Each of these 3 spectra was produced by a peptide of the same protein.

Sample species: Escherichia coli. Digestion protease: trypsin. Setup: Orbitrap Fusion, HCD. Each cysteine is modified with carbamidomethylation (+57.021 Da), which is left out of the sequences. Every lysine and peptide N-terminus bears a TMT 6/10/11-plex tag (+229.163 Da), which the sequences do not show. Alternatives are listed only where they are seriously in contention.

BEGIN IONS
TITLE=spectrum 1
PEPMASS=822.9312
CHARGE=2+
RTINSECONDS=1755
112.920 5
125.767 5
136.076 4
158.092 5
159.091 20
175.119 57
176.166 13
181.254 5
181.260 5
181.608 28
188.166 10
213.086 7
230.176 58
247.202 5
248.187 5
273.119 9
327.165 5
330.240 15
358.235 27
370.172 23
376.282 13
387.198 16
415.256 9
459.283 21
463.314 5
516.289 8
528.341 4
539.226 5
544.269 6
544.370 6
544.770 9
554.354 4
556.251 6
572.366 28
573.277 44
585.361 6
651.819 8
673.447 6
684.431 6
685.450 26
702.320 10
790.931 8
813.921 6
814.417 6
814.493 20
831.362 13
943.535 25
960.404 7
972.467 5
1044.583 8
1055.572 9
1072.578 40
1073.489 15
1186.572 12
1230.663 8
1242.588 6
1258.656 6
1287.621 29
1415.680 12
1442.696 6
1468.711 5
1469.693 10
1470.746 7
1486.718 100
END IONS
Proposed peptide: QTLIEEEWPDR (0.99)
Ion assignments: 175.119 [y(1)+], 387.198 [y(3)+], 573.277 [y(4)+], 702.320 [y(5)+], 831.362 [y(6)+], 960.404 [y(7)+], 1073.489 [y(8)+], 1186.572 [y(9)+], 1287.621 [y(10)+], 358.235 [b(1)+], 459.283 [b(2)+], 572.366 [b(3)+], 685.450 [b(4)+], 814.493 [b(5)+], 943.535 [b(6)+], 1072.578 [b(7)+], 1258.656 [b(8)+], 1470.746 [b(10)+], 158.092 [y(1)-NH3+], 273.119 [y(2)-NH3+], 370.172 [y(3)-NH3+], 556.251 [y(4)-NH3+], 554.354 [b(3)-H2O+], 330.240 [a(1)+], 544.370 [a(3)+], 1044.583 [a(7)+], 1230.663 [a(8)+], 813.921 [prec-H2O++], 814.417 [prec-NH3++], 213.086 [internal PD], 159.091 [immonium W]

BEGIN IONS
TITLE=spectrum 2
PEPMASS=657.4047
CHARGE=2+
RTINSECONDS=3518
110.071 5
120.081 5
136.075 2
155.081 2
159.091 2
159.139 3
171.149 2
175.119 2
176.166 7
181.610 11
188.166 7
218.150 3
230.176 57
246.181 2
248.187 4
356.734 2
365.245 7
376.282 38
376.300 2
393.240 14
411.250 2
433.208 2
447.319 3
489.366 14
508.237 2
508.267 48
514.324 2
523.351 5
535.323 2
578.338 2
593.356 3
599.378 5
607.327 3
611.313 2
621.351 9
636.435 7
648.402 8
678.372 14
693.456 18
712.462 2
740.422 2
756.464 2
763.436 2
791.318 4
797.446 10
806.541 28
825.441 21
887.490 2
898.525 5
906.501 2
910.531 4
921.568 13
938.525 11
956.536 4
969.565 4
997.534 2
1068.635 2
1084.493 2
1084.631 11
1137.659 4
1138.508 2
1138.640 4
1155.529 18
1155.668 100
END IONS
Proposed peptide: YDLGFIK (0.99)
Ion assignments: 376.282 [y(1)+], 489.366 [y(2)+], 636.435 [y(3)+], 693.456 [y(4)+], 806.541 [y(5)+], 921.568 [y(6)+], 393.240 [b(1)+], 508.267 [b(2)+], 621.351 [b(3)+], 678.372 [b(4)+], 825.441 [b(5)+], 938.525 [b(6)+], 365.245 [a(1)+], 593.356 [a(3)+], 797.446 [a(5)+], 910.531 [a(6)+], 648.402 [prec-H2O++], 120.081 [immonium F], 136.075 [immonium Y]

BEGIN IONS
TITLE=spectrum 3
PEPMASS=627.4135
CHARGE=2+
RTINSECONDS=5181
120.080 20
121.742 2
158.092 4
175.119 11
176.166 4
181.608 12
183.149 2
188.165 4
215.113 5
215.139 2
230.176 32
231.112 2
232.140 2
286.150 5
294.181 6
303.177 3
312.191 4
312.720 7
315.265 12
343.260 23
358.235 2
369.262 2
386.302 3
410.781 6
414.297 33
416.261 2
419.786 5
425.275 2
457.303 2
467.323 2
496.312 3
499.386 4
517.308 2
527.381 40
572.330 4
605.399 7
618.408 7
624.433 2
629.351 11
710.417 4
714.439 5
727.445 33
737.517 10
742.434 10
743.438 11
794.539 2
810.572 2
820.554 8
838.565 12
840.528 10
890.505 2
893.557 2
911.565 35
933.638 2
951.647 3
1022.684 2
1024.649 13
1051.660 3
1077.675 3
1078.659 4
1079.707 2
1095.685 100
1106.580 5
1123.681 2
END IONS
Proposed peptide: LALPLTLAGR (0.99)
Ion assignments: 175.119 [y(1)+], 232.140 [y(2)+], 303.177 [y(3)+], 416.261 [y(4)+], 517.308 [y(5)+], 727.445 [y(7)+], 840.528 [y(8)+], 911.565 [y(9)+], 343.260 [b(1)+], 414.297 [b(2)+], 527.381 [b(3)+], 624.433 [b(4)+], 737.517 [b(5)+], 838.565 [b(6)+], 951.647 [b(7)+], 1022.684 [b(8)+], 1079.707 [b(9)+], 158.092 [y(1)-NH3+], 215.113 [y(2)-NH3+], 286.150 [y(3)-NH3+], 710.417 [y(7)-NH3+], 893.557 [y(9)-H2O+], 820.554 [b(6)-H2O+], 933.638 [b(7)-H2O+], 315.265 [a(1)+], 386.302 [a(2)+], 499.386 [a(3)+], 810.572 [a(6)+], 618.408 [prec-H2O++], 215.139 [internal LT], 294.181 [internal PLT-H2O], 312.191 [internal PLT], 425.275 [internal LPLT], 496.312 [internal PLTLA]

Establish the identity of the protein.
ATP-dependent RNA helicase RhlB (rhlB, Q8XAT4).

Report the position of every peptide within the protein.
LALPLTLAGR (38-47), YDLGFIK (171-177), QTLIEEEWPDR (248-258).

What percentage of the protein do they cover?
7%, that is 28 of 421 residues.